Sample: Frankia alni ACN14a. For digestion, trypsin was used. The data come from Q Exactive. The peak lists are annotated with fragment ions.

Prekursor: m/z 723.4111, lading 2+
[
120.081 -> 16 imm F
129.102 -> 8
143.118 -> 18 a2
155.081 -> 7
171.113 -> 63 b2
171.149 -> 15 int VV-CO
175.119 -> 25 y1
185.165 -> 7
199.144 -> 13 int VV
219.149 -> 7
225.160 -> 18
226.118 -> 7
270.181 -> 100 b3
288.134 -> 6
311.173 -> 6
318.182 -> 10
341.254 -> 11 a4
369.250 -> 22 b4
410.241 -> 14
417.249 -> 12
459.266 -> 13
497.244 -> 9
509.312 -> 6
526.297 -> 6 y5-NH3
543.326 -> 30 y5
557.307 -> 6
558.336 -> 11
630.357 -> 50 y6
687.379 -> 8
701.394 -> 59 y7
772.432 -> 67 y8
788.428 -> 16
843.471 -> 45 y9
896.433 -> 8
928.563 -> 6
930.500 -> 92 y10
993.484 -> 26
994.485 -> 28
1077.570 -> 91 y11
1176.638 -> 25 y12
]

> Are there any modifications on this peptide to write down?
No, nothing to report.

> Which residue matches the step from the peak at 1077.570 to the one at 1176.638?
The gap is 99.068, which matches valine (V), residue mass 99.068.

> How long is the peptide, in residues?
15 residues long.

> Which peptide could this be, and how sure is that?
1) AVVVFSAAASPATVR, probability 0.99
Another precursor seems to contribute: QVELVHGESSVTITEVGGGLR (3+), giving y5 459.266, y6 558.336, y7 687.379, y8 788.428